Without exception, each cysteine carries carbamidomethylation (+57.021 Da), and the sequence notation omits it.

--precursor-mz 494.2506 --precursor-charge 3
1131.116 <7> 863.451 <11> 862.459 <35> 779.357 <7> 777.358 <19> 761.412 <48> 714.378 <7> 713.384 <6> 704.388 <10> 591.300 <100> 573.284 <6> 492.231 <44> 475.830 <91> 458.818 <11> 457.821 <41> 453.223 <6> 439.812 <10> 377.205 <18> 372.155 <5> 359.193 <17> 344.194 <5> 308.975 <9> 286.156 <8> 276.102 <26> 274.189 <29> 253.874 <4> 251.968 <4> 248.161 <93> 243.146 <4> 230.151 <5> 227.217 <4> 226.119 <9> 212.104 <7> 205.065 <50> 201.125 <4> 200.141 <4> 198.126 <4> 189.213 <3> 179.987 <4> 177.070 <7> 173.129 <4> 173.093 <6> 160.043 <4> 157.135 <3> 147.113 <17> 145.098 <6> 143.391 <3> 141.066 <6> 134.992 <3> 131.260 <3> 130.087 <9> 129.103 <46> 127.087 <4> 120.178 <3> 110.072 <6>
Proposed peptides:
* M(ox)GATNKTGIVDETK | secure, 99%
PTMs: oxidation on M1
Calculated monoisotopic mass: 1479.7239 Da
Error: +4.1 ppm
Bonds covered: 10 of 13
Neutral mass: 1479.730 Da
Annotation: y1-H2O (129.10), y1-NH3 (130.09), b2-CH4SO (141.07), AT-CO internal (145.10), y1 (147.11), AT internal (173.09), a2 (177.07), b2 (205.07), b3-CH4SO (212.10), y2-H2O (230.15), NK internal (243.15), y2 (248.16), b3 (276.10), TNK internal (344.19), y3-H2O (359.19), y3 (377.21), y4 (492.23), y5-H2O (573.28), y5 (591.30), y6 (704.39), y7 (761.41), b8 (777.36), y8 (862.46)

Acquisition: The sample analysed here came from Homo sapiens. The digestion used trypsin. Ions fragmented via HCD.